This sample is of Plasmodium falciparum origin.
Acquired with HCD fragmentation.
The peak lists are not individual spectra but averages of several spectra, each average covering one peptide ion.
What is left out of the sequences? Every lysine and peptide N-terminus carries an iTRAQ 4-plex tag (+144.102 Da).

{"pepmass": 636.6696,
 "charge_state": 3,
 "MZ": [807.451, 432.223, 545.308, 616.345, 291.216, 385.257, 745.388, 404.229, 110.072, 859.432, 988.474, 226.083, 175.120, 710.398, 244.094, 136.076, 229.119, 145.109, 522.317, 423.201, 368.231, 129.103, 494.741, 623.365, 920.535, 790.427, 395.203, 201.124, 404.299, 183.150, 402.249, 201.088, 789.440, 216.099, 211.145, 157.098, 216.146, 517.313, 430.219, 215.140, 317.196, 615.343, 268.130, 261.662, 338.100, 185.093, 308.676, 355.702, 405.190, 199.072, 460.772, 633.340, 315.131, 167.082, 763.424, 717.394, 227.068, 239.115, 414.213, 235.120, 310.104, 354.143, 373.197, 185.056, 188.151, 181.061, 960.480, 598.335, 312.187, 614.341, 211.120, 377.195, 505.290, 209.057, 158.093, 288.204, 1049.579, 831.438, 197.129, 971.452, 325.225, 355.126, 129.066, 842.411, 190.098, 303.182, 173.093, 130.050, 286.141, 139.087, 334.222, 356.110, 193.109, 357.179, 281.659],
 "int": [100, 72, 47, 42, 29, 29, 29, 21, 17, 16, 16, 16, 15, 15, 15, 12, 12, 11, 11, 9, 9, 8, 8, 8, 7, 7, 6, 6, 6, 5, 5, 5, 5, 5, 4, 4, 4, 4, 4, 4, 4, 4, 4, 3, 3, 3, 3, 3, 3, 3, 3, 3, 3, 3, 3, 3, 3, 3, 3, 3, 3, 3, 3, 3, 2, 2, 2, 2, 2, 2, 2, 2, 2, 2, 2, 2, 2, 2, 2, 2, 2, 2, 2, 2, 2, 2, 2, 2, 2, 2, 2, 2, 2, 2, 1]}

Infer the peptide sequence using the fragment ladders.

The neutral mass is 1906.987 Da for the 3+ precursor at m/z 636.6696.

In the y series, reading runs from the C-terminus and begins at water plus a proton (19.018):
y1 175.120: +156.102 = R
y2 288.204: +113.084 = L/I
y3 385.257: +97.053 = P
y4 522.317: +137.060 = H
y5 623.365: +101.048 = T
y6 710.398: +87.033 = S
y7 807.451: +97.053 = P
y8 920.535: +113.084 = L/I
y9 1049.579: +129.044 = E
Going from the last y ion to the whole peptide (MH+): 858.42 = an unread stretch

With a proton (1.007) as the starting point, the b ladder from the N-terminus reads:
b1 216.146: +215.139 = A with the terminal +144.10
b2 317.196: +101.050 = T
b3 432.223: +115.027 = D
b4 545.308: +113.085 = L/I
b5 616.345: +71.037 = A
b6 745.388: +129.043 = E
b7 859.432: +114.044 = N
b8 988.474: +129.042 = E

Peptide: ATDIAENELPSTHPIR | calculated mass: 1906.987 Da. The mass differences alone cannot distinguish L from I.

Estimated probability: 0.99
Fragment matches:
ion	m/z
y7	807.451
b3	432.223
b4	545.308
b5	616.345
y3	385.257
b6	745.388
y7(2+)	404.229
imm(H)	110.072
b7	859.432
b8	988.474
int(EN-H2O)	226.083
y1	175.120
y6	710.398
int(EN)	244.094
int(DI)	229.119
intact tag	145.109
y4	522.317
int(PSTH)	423.201
y3-NH3	368.231
y5	623.365
y8	920.535
y7-NH3	790.427
int(DI-CO)	201.124
int(LP-CO)	183.150
int(AE)	201.088
y7-H2O	789.440
int(EN-CO)	216.099
int(LP)	211.145
int(PS-CO)	157.098
b1	216.146
a4	517.313
b2	317.196
int(PST-H2O)	268.130
y4(2+)	261.662
int(PS)	185.093
y6(2+)	355.702
y8(2+)	460.772
int(PSTHPI)	633.340
int(AEN)	315.131
int(PS-H2O)	167.082
a6	717.394
int(TH)	239.115
b3-H2O	414.213
int(HP)	235.120
a1	188.151
a8	960.480
b5-H2O	598.335
y5(2+)	312.187
int(TH-CO)	211.120
y4-NH3	505.290
y1-NH3	158.093
y2	288.204
y9	1049.579
a7	831.438
b8-NH3	971.452
b7-NH3	842.411
y5-H2O(2+)	303.182
int(AE-CO)	173.093
int(PST)	286.141
int(NEL)	357.179